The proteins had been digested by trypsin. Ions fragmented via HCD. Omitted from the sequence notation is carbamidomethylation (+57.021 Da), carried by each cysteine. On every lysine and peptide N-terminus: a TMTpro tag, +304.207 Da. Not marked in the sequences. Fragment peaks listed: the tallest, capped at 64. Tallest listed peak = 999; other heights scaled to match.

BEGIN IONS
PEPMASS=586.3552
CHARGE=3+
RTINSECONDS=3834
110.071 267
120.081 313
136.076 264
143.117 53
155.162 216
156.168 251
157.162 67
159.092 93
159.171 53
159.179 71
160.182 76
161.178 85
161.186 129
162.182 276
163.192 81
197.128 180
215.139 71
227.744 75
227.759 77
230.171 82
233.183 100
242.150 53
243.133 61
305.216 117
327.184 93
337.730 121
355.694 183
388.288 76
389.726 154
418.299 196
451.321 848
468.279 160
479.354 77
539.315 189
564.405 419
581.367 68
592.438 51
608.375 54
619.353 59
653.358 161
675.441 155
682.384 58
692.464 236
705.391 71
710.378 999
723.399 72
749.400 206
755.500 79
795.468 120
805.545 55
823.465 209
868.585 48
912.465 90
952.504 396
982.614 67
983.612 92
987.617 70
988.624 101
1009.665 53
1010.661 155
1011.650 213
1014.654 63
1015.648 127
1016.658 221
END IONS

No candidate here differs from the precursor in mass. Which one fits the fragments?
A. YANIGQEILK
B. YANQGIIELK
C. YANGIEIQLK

Result: C, YANGIEIQLK. Matching the b and y ions to the spectrum gives 6 for A, 5 for B and 10 for C.

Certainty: 0.99
Fragment assignments: 136.076 (Y immonium), 215.139 (int(IE-CO)), 242.150 (int(IQ)), 243.133 (int(IE)), 305.216 (cleaved tag), 451.321 (y1+), 468.279 (b1+), 539.315 (b2+), 564.405 (y2+), 653.358 (b3+), 675.441 (y3-NH3+), 682.384 (a4+), 692.464 (y3+), 710.378 (b4+), 795.468 (a5+), 805.545 (y4+), 823.465 (b5+), 952.504 (b6+)